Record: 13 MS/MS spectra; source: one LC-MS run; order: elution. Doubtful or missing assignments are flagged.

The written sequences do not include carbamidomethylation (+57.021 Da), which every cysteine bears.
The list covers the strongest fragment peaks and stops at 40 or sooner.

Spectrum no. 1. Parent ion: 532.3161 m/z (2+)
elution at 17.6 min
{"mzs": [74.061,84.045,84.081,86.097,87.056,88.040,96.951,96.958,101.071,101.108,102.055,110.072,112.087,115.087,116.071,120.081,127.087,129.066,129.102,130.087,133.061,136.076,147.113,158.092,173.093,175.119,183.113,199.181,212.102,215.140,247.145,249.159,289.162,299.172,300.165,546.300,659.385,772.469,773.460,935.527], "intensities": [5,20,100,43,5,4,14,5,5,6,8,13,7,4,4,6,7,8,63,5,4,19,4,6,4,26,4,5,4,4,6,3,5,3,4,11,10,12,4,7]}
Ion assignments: 74.06 imm T | 84.08 imm K-NH3 | 86.10 imm L/I | 101.11 a1 | 112.09 imm R-NH3 | 136.08 imm Y | 158.09 y1-NH3 | 175.12 y1 | 300.17 y3-NH3 | 546.30 y6 | 659.39 y7 | 772.47 y8 | 935.53 y9
Call: KYLLGTAAAR
Certainty: 0.95
Other possibilities: none found
Mods: none
Calculated mass: 1062.6186 Da
Neutral mass: 1062.618 Da

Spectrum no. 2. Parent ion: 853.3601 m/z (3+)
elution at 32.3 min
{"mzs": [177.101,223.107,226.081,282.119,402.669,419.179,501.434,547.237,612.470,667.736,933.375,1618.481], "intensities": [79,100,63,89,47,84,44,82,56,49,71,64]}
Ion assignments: 223.11 y2 | 282.12 b3 | 402.67 b7++ | 419.18 b4 | 547.24 b5 | 933.38 b8
Call: SGHHQQEEESEEQNEGNSVLSGF
Certainty: 0.90
Other possibilities: none found
Mods: none
Calculated mass: 2557.0589 Da
Neutral mass: 2557.058 Da

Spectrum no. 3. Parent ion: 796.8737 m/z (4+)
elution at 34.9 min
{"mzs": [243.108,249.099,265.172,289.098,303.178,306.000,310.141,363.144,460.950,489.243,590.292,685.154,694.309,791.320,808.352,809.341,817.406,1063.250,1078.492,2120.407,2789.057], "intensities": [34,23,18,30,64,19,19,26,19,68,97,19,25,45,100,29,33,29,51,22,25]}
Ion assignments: 243.11 int(NQ) | 303.18 y3 | 310.14 b5-H2O++ | 489.24 y5 | 590.29 y6 | 694.31 b6 | 791.32 b7-NH3 | 808.35 b7 | 817.41 y9
Call: KTDEYGNPMNQVDQYGNPISGGGGLTGEAGR selected as M+2
Certainty: 0.55
Other possibilities: another sequence or form, probability 0.45
Neutral mass: 3183.466 Da (M+2 peak)

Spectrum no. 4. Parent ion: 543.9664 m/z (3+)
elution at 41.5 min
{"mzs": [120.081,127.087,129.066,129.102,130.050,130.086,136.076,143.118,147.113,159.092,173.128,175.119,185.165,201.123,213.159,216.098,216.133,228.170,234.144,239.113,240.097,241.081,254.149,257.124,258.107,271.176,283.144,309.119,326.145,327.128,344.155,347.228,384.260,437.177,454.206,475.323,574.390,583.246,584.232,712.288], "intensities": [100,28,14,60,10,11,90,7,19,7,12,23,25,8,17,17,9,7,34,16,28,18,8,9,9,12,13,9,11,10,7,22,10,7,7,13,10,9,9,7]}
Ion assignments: no assignments
Call: no peptide assigned
Neutral mass: 1628.877 Da

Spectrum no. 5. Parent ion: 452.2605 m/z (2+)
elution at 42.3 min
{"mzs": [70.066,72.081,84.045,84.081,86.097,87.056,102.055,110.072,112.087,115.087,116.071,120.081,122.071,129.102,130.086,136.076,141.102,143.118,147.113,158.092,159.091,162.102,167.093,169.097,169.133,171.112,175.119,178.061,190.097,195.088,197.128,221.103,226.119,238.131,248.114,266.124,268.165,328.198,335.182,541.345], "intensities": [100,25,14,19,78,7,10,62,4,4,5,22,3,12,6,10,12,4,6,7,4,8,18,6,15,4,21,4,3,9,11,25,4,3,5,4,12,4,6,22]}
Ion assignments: 70.07 imm P | 72.08 imm V | 110.07 imm H | 112.09 imm R-NH3 | 141.10 a2 | 143.12 int(VA-CO) | 158.09 y1-NH3 | 167.09 int(GH-CO) | 169.10 b2 | 169.13 int(PV-CO) | 171.11 int(VA) | 175.12 y1 | 195.09 int(GH) | 197.13 int(PV) | 226.12 b3 | 266.12 int(AGH) | 268.17 int(PVA) | 328.20 y3-NH3 | 541.35 y5
Call: PAGHPVAVR
Certainty: 0.45
Other possibilities: another sequence or form, probability 0.55
Neutral mass: 902.506 Da

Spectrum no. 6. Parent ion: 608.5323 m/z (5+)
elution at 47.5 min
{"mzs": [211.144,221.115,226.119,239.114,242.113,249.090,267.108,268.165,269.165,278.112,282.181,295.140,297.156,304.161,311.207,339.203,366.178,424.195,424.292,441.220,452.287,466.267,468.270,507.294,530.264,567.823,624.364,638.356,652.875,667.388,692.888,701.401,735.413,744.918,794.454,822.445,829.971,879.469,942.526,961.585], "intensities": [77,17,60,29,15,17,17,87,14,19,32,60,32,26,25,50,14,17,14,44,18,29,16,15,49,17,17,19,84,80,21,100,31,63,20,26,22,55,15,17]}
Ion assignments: no assignments
Call: unidentified
Neutral mass: 3037.625 Da

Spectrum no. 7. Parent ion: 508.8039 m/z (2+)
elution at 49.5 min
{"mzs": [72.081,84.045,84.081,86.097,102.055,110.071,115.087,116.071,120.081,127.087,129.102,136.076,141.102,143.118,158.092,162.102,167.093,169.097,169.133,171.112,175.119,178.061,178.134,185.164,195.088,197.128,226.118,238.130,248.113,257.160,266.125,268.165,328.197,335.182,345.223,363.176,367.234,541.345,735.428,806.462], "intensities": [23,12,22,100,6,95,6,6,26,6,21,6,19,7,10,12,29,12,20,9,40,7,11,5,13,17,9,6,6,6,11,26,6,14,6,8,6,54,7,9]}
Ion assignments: 72.08 imm V | 86.10 imm L/I | 110.07 imm H | 141.10 int(PA-CO) | 143.12 int(VA-CO) | 158.09 y1-NH3 | 167.09 int(GH-CO) | 169.10 int(PA) | 169.13 int(PV-CO) | 171.11 int(VA) | 175.12 y1 | 195.09 int(GH) | 197.13 int(PV) | 226.12 int(PAG) | 257.16 y2-NH3 | 266.13 int(AGH) | 268.17 int(PVA) | 328.20 y3-NH3 | 345.22 y3 | 363.18 int(PAGH) | 367.23 int(PVAV) | 541.35 y5 | 735.43 y7 | 806.46 y8
Call: IPAGHPVAVR
Certainty: 0.99
Other possibilities: none found
Mods: none
Calculated mass: 1015.5927 Da
Neutral mass: 1015.593 Da

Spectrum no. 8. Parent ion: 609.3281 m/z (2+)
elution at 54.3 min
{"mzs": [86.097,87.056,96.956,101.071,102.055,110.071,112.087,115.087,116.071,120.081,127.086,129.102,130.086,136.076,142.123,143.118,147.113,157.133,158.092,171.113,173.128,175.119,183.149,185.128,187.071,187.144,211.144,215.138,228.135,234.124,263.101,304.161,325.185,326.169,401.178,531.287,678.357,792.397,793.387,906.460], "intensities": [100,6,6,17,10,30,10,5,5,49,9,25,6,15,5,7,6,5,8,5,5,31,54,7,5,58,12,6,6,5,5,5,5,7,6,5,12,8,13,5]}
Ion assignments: 86.10 imm L/I | 87.06 imm N | 102.06 imm E | 112.09 imm R-NH3 | 120.08 imm F | 158.09 y1-NH3 | 175.12 y1 | 183.15 int(LP-CO) | 187.14 a2 | 211.14 int(LP) | 215.14 b2 | 228.14 int(LN) | 263.10 int(N(deam)F) | 304.16 y2 | 326.17 int(PIN(deam)) | 401.18 y3-NH3 | 531.29 y4 | 678.36 y5 | 793.39 y6 | 906.46 y7
Call: TLPIN(deam)FLNER
Certainty: 0.98
Other possibilities: none found
Mods: deamidation on N5
Calculated mass: 1216.6452 Da
Neutral mass: 1216.642 Da

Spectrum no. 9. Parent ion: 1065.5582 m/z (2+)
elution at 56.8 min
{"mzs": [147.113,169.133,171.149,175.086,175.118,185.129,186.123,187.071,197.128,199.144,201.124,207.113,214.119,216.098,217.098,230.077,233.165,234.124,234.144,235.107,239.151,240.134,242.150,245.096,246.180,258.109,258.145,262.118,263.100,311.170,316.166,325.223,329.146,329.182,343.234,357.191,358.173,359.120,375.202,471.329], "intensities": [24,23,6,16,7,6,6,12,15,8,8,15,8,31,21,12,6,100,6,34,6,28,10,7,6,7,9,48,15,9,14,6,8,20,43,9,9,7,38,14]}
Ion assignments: 147.11 y1 | 169.13 int(PV-CO) | 185.13 int(LA) | 187.07 int(GE) | 197.13 int(PV) | 201.12 int(IS) | 216.10 int(SQ) | 234.12 a2 | 242.15 int(QI) | 246.18 y2 | 258.11 int(AGE) | 262.12 b2 | 311.17 int(ISQ-H2O) | 325.22 y3-H2O | 329.18 int(ISQ) | 343.23 y3 | 357.19 b3-H2O | 358.17 b3-NH3 | 375.20 b3 | 471.33 y4
Call: NFLAGEEDN(deam)VISQIQKPVK
Certainty: 0.30
Other possibilities: NFLAGEEDNVISQIQ(deam)KPVK, probability 0.25; NFLAGEEDNVISQ(deam)IQKPVK, probability 0.25; another sequence or form, probability 0.20
Too few site-determining ions to place the modification firmly.
Neutral mass: 2129.102 Da

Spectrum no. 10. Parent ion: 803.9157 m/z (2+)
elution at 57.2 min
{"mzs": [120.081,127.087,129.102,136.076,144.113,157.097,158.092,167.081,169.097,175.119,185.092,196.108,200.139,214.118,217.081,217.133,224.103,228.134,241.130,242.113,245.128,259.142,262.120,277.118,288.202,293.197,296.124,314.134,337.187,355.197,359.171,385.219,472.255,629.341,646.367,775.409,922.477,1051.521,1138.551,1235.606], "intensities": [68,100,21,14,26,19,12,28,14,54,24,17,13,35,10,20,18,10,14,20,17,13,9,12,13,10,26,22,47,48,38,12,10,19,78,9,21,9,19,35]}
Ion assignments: 120.08 imm F | 144.11 a1 | 157.10 int(PS-CO) | 158.09 y1-NH3 | 167.08 int(PS-H2O) | 175.12 y1 | 185.09 int(PS) | 200.14 int(NL-CO) | 217.08 int(SE) | 217.13 int(PF-CO) | 228.13 int(NL) | 241.13 b2-H2O | 242.11 b2-NH3 | 245.13 int(PF) | 259.14 b2 | 262.12 int(FN) | 277.12 int(EF) | 288.20 y2 | 296.12 int(PSE-H2O) | 314.13 int(PSE) | 355.20 b3-NH3 | 359.17 int(PFN) | 385.22 y3-NH3 | 472.26 int(PFNL) | 629.34 y5-NH3 | 646.37 y5 | 775.41 y6 | 922.48 y7 | 1051.52 y8 | 1138.55 y9 | 1235.61 y10
Call: K(carb)SLPSEFEPFNLR
Certainty: 0.45
Other possibilities: (carb)-KSLPSEFEPFNLR, probability 0.35; another sequence or form, probability 0.20
Too few site-determining ions to place the modification firmly.
Neutral mass: 1605.817 Da

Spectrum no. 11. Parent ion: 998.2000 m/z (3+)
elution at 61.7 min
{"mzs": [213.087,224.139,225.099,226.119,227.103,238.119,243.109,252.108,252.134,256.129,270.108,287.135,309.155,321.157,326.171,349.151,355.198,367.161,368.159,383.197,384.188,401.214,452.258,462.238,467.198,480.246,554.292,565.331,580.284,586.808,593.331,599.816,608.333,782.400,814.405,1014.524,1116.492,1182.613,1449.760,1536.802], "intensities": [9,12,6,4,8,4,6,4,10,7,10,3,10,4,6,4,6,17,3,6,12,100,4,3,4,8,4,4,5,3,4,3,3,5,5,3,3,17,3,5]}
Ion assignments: 213.09 int(PD) | 225.10 int(SH) | 227.10 int(PE) | 238.12 int(PAS-H2O) | 243.11 int(NQ) | 252.11 int(HN) | 252.13 b2-NH3 | 256.13 int(PAS) | 270.11 int(GPD) | 287.14 y2-NH3 | 309.16 b3-NH3 | 326.17 int(PDI) | 355.20 int(LSGP) | 367.16 int(PGPD) | 384.19 y3-NH3 | 401.21 y3 | 467.20 int(SHNQ) | 480.25 int(PGPDI) | 554.29 int(PASLGQ) | 593.33 int(PGPDII) | 599.82 b11-NH3++ | 608.33 b11++ | 814.41 y7 | 1014.52 y9 | 1182.61 y11 | 1449.76 y14 | 1536.80 y15
Call: K(carb)PGPDIILSHNQLSGPIPASLGQIDPER
Certainty: 0.25
Other possibilities: (carb)-KPGPDIILSHNQLSGPIPASLGQIDPER, probability 0.15; another sequence or form, probability 0.60
Too few site-determining ions to place the modification firmly.
Neutral mass: 2991.578 Da

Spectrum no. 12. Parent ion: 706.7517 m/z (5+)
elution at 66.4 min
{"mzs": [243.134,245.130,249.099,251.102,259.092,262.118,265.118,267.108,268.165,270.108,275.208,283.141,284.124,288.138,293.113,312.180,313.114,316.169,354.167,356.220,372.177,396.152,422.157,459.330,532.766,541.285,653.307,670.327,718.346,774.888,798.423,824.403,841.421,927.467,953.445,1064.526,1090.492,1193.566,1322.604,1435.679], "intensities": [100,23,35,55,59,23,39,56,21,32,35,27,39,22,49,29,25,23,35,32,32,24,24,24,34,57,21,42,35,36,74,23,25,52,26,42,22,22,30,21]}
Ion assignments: 312.18 y2 | 354.17 int(EEI-H2O) | 356.22 int(ILE) | 372.18 int(EEI) | 396.15 int(EEH) | 422.16 int(YEE) | 532.77 y8++ | 541.29 y4 | 653.31 y5-NH3 | 670.33 y5 | 718.35 y11++ | 774.89 y12++ | 798.42 y6 | 927.47 y7 | 1064.53 y8 | 1193.57 y9 | 1322.60 y10 | 1435.68 y11
Call: NILEAAFNTDYEEIEKVLLEEHEKETQHR selected as M+2
Certainty: 0.75
Other possibilities: NILEAAFN(deam)TDYEEIEKVLLEEHEKETQHR selected as M+1, probability 0.05; N(deam)ILEAAFNTDYEEIEKVLLEEHEKETQHR selected as M+1, probability 0.05
A deamidated peptide is hard to tell from a heavier isotope of the unmodified one.
Neutral mass: 3528.722 Da (M+2 peak)

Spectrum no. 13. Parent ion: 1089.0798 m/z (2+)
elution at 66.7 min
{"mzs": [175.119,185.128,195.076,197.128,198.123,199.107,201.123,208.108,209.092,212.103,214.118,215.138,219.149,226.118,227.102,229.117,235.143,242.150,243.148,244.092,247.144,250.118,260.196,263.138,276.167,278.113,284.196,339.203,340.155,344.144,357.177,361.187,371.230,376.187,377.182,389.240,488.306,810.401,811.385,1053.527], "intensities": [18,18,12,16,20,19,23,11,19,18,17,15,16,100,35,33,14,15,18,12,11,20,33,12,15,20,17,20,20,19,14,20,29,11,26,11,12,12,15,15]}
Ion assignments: 226.12 b2-NH3 | 243.15 b2 | 260.20 y2 | 344.14 int(DLD) | 357.18 int(LQD) | 361.19 int(FVN) | 371.23 y3-H2O | 376.19 int(DIF) | 377.18 int(VNY) | 389.24 y3 | 488.31 y4 | 1053.53 b9
Call: KNPQ(deam)LQDLDIFVNYVEIK
Certainty: 0.30
Other possibilities: KNPQLQ(deam)DLDIFVNYVEIK, probability 0.30; KN(deam)PQLQDLDIFVNYVEIK, probability 0.10; another sequence or form, probability 0.30
Too few site-determining ions to place the modification firmly.
Neutral mass: 2176.145 Da

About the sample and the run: Digestion enzyme: trypsin. The fragments were produced by HCD.